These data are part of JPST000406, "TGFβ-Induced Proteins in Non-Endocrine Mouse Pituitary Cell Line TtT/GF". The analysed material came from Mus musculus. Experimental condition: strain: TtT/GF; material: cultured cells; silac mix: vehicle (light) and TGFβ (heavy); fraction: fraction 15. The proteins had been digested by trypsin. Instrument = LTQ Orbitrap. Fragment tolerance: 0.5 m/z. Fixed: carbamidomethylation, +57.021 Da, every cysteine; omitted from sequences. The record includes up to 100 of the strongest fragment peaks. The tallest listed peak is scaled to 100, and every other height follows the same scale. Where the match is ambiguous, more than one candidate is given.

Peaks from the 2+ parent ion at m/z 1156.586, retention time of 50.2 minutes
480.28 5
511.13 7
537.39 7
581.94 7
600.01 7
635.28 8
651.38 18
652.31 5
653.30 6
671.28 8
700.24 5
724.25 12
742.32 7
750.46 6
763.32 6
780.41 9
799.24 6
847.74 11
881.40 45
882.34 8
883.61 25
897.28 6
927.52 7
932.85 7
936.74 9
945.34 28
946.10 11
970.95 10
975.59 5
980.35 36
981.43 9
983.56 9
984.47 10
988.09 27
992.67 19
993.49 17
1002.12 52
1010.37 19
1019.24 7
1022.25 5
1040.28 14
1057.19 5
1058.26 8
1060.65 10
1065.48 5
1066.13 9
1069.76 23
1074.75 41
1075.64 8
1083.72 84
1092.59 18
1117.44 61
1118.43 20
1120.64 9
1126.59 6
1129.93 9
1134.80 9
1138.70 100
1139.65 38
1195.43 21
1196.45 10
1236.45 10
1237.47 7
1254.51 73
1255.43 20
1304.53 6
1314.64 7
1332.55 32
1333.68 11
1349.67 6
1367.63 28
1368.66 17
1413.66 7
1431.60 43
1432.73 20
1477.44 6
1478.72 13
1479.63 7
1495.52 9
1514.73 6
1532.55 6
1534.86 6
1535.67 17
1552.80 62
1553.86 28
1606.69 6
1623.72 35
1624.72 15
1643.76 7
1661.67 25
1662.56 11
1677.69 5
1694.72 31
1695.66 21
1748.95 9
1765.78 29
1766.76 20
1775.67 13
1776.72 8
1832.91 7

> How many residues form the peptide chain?
23 residues long.

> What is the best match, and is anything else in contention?
1. SSTATVAAAGQIHHVTENGGLYK, probability 99%

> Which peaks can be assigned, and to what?
480.28 [y4], 537.39 [y5 +G], 651.38 [y6 +N], 780.41 [y7 +E], 881.40 [y8 +T], 980.35 [y9 +V], 1117.44 [y10 +H], 1254.51 [y11 +H], 1367.63 [y12 +I], 1495.52 [y13 +Q], 1552.80 [y14 +G], 1623.72 [y15 +A], 1694.72 [y16 +A], 847.74 [y16++], 1765.78 [y17 +A], 883.61 [y17++], 932.85 [y18++ +V], 983.56 [y19++ +T], 945.34 [b11], 1195.43 [b13 +IH], 1332.55 [b14 +H], 1431.60 [b15 +V], 1532.55 [b16 +T], 1661.67 [b17 +E], 1775.67 [b18 +N], 1832.91 [b19 +G], 1002.12 [b21++ +GL], 1083.72 [b22++ +Y], 763.32 [y7-NH3], 1236.45 [y11-H2O], 1349.67 [y12-H2O], 1478.72 [y13-NH3], 1535.67 [y14-NH3], 1606.69 [y15-NH3], 1677.69 [y16-NH3], 671.28 [b8-H2O], 742.32 [b9-H2O], 799.24 [b10-H2O], 1314.64 [b14-H2O], 1413.66 [b15-H2O], 1514.73 [b16-H2O], 1643.76 [b17-H2O], 1304.53 [a14], 652.31 [y6 isotope], 882.34 [y8 isotope], 981.43 [y9 isotope], 1118.43 [y10 isotope], 1196.45 [b13 isotope], 1255.43 [y11 isotope], 1333.68 [b14 isotope], 1368.66 [y12 isotope], 1432.73 [b15 isotope], 1479.63 [y13-NH3 isotope], 1553.86 [y14 isotope], 1624.72 [y15 isotope], 1662.56 [b17 isotope], 1695.66 [y16 isotope], 1766.76 [y17 isotope], 1776.72 [b18 isotope]

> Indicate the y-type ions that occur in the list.
y4, y5, y6, y7, y8, y9, y10, y11, y12, y13, y14, y15, y16, y17, y18 and y19.

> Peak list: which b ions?
b11, b13, b14, b15, b16, b17, b18, b19, b21 and b22.

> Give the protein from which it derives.
Serine palmitoyltransferase 2 (Sptlc2, P97363), residues 32 to 54.